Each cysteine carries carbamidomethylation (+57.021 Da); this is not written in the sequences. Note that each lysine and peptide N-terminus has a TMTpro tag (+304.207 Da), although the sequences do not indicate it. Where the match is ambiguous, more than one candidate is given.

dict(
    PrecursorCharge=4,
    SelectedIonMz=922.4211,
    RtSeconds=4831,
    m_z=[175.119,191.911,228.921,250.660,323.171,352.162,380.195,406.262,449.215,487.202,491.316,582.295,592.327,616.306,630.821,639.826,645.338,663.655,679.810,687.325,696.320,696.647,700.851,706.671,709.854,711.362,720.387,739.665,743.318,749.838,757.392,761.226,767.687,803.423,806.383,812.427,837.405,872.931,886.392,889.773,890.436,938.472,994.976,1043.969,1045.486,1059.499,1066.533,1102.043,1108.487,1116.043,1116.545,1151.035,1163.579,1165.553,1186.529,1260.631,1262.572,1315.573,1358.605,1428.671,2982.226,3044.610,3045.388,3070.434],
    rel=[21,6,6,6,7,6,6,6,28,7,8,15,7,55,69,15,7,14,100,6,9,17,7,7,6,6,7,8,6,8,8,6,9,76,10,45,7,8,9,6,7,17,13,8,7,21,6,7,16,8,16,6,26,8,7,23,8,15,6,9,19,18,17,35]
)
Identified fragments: 175.119 = y1, 616.306 = y5, 812.427 = y7, 1358.605 = y12, 679.810 = y12(2+), 406.262 = b1, 592.327 = b3, 720.387 = b4, 749.838 = b10(2+), 806.383 = b11(2+), 886.392 = b12(2+), 1043.969 = b15(2+), 1108.487 = b16(2+), 938.472 = y9-98, 1066.533 = y10-98, 1163.579 = y11-98, 582.295 = y11-98(2+), 1260.631 = y12-98, 630.821 = y12-98(2+), 803.423 = b5-98, 700.851 = b10-98(2+), 757.392 = b11-98(2+), 837.405 = b12-98(2+), 994.976 = b15-98(2+), 1059.499 = b16-98(2+), 1116.043 = b17-98(2+), 3070.434 = b25-98, 323.171 = internal PPQ, 380.195 = internal EHI, 711.362 = internal PPHEHI, 1116.545 = b17-98(2+) 13C
Best candidate: TGEQT[+79.9663]PPHEHICLSDELPPQGS[+79.9663]PVPTQDR
Reliability: firm
Elemental formula: C144[13C]7H239N41[15N]2O58P2S
Matched intensity: 68%
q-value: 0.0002
Protein match: C-Jun-amino-terminal kinase-interacting protein 1 (Mapk8ip1, Q9WVI9)
Taxon: Mus musculus
Precursor neutral mass: 3685.655 Da

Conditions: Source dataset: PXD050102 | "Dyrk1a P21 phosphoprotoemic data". Sample origin: Mus musculus. Recorded for this sample: material: whole brain; time: postnatal day 21; extract: phosphopeptide immunoaffinity enrichment. The sample was digested using trypsin. Mass spectrometer Orbitrap Fusion, fragmentation HCD.